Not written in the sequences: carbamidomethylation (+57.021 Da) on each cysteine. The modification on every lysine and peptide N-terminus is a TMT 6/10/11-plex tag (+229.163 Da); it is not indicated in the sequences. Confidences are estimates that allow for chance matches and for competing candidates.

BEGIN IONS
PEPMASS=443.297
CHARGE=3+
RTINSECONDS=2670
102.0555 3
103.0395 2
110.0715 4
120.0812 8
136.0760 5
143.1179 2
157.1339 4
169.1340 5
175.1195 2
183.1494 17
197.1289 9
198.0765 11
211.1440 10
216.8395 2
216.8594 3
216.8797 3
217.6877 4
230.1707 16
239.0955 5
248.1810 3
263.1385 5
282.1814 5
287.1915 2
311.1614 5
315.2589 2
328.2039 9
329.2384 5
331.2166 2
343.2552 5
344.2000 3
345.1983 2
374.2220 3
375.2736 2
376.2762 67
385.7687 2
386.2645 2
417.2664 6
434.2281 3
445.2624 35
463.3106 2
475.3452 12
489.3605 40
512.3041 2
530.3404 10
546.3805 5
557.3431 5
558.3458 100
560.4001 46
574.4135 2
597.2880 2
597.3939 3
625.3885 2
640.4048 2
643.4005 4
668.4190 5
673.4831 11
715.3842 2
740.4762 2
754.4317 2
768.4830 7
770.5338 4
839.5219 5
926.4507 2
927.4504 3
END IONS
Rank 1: GSALPLAIK
Posterior probability: 0.99
Mods: only the fixed ones
Share of listed intensity explained: 67%
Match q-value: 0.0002
Precursor neutral mass: 1326.869 Da
Stretches of unproven order: none
Labelled peaks: LP-CO internal = 183.1494 | LP internal = 211.1440 | intact tag = 230.1707 | ALP internal = 282.1814 | b1 = 287.1915 | b2 = 374.2220 | y1 = 376.2762 | y5 2+ = 385.7687 | a3 = 417.2664 | b3 = 445.2624 | y2 = 489.3605 | b4 = 558.3458 | y3 = 560.4001 | y4 = 673.4831 | b6 = 768.4830 | y5 = 770.5338 | b7 = 839.5219

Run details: The sample originates from Rattus norvegicus. Protease for the digest: trypsin. The mass spectrometer used was Q Exactive HF, with HCD as the fragmentation method.